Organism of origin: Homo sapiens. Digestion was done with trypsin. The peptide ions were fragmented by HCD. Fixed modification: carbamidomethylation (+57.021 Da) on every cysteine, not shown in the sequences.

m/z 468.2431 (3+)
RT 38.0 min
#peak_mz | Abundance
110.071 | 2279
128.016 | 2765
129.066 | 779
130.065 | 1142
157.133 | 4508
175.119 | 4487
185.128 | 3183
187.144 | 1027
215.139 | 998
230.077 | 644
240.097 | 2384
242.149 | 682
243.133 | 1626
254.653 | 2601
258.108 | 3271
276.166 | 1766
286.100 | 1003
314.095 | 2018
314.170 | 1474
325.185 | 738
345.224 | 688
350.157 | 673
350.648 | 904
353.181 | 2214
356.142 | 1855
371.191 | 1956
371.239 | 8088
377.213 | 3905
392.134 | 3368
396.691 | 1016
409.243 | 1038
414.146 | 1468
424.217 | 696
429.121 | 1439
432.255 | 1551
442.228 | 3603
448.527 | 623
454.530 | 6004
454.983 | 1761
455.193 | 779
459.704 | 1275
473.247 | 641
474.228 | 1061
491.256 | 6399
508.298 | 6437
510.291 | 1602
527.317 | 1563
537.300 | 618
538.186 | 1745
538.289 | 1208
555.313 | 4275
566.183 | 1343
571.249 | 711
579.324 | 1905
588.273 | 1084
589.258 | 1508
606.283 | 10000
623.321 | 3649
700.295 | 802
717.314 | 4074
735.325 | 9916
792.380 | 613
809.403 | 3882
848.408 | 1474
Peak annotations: y1 +R 175.119 | y2 +T 276.166 | y3 +T 377.213 | y4 +N 491.256 | y5 +N(+0.98) 606.283 | y6 +E 735.325 | y7 +L 848.408 | b2 +AL 185.128 | b3 +E 314.170 | b4 +Q 442.228 | b5 +L 555.313 | y4-H2O 473.247 | y4-NH3 474.228 | y5-H2O 588.273 | y5-NH3 589.258 | y6-H2O 717.314 | b4-H2O 424.217 | b5-H2O 537.300 | b5-NH3 538.289 | a2 157.133 | a5 527.317 | int. LE-CO 215.139 | int. N(+0.98)N 230.077 | int. EQ-H2O 240.097 | int. QL 242.149 | int. LE 243.133 | int. EQ 258.108 | int. LEQ-H2O 353.181 | int. LEQ 371.191
Likeliest peptide: ALEQLLEN(+0.98)NTTR
ID confidence: confident
Modifications: deamidation on N8; Elemental formula: C58H99N17O23; Matched intensity: 54%; Cleavages seen: 10 of 11; Neutral mass: 1401.707 Da